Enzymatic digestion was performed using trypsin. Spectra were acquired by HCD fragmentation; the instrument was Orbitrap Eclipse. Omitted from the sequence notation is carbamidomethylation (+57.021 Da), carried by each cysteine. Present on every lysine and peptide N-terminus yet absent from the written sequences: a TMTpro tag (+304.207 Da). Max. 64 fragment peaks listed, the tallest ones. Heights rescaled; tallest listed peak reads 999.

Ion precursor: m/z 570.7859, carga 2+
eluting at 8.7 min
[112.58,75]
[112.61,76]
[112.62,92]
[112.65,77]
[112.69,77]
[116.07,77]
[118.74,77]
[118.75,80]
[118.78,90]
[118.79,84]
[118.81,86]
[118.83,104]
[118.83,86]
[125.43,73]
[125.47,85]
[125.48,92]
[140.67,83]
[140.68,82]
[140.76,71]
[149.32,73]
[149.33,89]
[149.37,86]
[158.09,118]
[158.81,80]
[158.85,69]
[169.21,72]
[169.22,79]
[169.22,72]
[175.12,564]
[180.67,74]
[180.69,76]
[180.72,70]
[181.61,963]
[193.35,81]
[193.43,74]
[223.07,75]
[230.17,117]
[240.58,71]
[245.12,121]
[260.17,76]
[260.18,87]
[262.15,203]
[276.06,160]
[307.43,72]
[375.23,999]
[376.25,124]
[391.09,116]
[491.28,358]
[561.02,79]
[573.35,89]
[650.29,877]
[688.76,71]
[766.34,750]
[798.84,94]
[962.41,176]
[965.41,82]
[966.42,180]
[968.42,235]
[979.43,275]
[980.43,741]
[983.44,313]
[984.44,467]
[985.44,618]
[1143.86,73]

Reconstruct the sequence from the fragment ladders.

The precursor has m/z 570.7859 and charge 2+, which gives a neutral mass of 1139.557 Da.

Reading the y ions from the C-terminus, with water plus a proton (19.018) as the start:
y1 175.12: +156.10 = R
y2 262.15: +87.03 = S
y3 375.23: +113.08 = L/I
y5 650.29: +275.06 = tentatively C(+57.02) + D, order unknown
How far from the last y ion to MH+? 490.27 = tentatively W, or A + D, or E + G, after taking off the terminal +304.21, order unknown

b series (read from the N-terminus; start 1.007, a proton):
b1 376.25: +375.24 = A with the terminal +304.21
b2 491.28: +115.03 = D
b4 766.34: +275.06 = tentatively C(+57.02) + D, order unknown
Delta (MH+ - H2O - last b): 356.21 = an unassigned stretch

Putting the steps together: AD<275.06>LSR. This is not a full sequence. Leu and Ile weigh the same, so both are written L.

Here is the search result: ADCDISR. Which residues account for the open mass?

275.06 Da is C(+57.02)D, whose residues add up to 275.058.
The whole peptide comes to 1139.557 Da, against 1139.557 measured.

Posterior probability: 90%
Labelled peaks: y1-NH3 = 158.09; y1 = 175.12; y2-NH3 = 245.12; y2 = 262.15; y3 = 375.23; b1 = 376.25; int DCD = 391.09; b2 = 491.28; y5 = 650.29; b4 = 766.34